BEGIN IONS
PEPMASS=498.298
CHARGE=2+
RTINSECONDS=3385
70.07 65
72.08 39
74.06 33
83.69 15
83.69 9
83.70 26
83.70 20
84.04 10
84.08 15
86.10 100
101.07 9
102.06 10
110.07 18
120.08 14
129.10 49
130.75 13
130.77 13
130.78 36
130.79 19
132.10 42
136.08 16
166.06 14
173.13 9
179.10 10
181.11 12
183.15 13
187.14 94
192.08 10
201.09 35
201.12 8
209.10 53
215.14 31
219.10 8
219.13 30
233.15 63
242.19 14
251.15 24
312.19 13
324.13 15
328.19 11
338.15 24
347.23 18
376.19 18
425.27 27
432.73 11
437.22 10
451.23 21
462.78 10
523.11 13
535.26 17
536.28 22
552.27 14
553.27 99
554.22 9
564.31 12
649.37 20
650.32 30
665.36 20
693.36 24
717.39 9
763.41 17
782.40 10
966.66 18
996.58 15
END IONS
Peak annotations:
72.08 immonium V
84.08 immonium K-NH3
86.10 immonium L/I
110.07 immonium H
132.10 y1
181.11 a2
201.12 y2-H2O
209.10 b2
219.13 y2
324.13 b3
328.19 int(DLV)
347.23 y3
437.22 b4
462.78 y8(2+)
536.28 b5
649.37 b6
Likeliest peptide: AHDLVIKSL
Estimated confidence: almost certain
Mods: none
Molecular formula: C45H78N12O13
Monoisotopic mass: 994.5811 Da
Backbone bonds with an ion: 8 of 8
From protein: Apolipoprotein L1 (APOL1, O14791)
Protein positions: 240-248
Neutral mass: 994.581 Da
Order not fixed by the main ion series: none

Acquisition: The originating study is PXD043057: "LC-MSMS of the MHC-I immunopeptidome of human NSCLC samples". The origin of the sample is Homo sapiens. The sample: material: lung tumor tissue; clinical group: non-small cell lung carcinoma; extract: MHC class I immunoprecipitation (W6/32), eluted peptides. Data were acquired on peptides that had not been treated with a protease. Run on orbitrap.